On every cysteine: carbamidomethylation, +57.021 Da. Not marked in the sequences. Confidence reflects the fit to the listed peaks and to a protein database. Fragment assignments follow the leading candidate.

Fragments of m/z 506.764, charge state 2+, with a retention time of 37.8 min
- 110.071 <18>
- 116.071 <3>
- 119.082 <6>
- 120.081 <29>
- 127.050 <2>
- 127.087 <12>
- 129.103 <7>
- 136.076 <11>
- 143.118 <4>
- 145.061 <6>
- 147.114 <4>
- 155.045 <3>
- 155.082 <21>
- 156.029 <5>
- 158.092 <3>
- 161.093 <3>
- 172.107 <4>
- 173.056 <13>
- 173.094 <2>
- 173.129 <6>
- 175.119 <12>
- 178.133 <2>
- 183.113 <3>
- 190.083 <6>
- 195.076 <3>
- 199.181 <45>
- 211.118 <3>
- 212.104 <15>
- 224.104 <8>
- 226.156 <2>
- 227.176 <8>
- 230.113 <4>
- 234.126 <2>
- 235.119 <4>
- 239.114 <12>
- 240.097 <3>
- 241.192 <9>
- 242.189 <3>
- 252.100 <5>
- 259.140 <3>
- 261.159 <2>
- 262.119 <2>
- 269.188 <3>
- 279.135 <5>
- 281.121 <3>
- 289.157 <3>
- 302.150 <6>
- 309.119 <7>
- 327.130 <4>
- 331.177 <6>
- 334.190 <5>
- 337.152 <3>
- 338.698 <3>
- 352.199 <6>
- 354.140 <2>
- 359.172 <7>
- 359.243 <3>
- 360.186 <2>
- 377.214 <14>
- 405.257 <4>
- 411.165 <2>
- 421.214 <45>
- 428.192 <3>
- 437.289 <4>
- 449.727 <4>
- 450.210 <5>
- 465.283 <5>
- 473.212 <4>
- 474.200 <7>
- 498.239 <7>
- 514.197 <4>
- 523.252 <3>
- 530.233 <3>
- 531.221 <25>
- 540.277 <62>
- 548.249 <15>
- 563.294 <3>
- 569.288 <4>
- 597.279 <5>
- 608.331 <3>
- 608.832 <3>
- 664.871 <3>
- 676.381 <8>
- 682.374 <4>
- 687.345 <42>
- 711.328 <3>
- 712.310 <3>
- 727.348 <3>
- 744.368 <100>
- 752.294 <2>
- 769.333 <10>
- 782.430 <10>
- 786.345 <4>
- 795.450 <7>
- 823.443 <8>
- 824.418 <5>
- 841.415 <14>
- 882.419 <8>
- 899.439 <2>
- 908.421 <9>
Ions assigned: 190.083 [y2], 337.152 [y3], 548.249 [y5], 786.345 [y7], 899.439 [y8], 227.176 [b2], 465.283 [b4], 676.381 [b6], 338.698 [b6(2+)], 823.443 [b7], 173.056 [y2-NH3], 531.221 [y5-NH3], 769.333 [y7-NH3], 882.419 [y8-NH3], 199.181 [a2], 437.289 [a4], 795.450 [a7], 334.190 [internal ITH-H2O], 352.199 [internal ITH], 359.172 [internal PNF], 450.210 [internal THPN], 473.212 [internal PNFN], 110.071 [Imm-H], 120.081 [Imm-F]
Likeliest peptide: IITHPNFNG, 0.95
Formula: C46H69N13O13 | Theoretical neutral mass: 1011.5138 Da | Explained intensity: 28% | Source protein: Trypsin (P00761) | Taxon: Sus scrofa | Termini: one end was not made by the enzyme | Order not fixed by the main ion series: T3-H4, P5-N6, N8-G9

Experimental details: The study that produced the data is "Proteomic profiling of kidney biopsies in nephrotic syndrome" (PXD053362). Organism: Homo sapiens. Experimental condition: material: laser-microdissected kidney biopsy tissue (FFPE); clinical group: idiopathic nephrotic syndrome. Proteins were proteolysed with trypsin. Peptides were fragmented with HCD and the spectra were recorded on Orbitrap Exploris 480.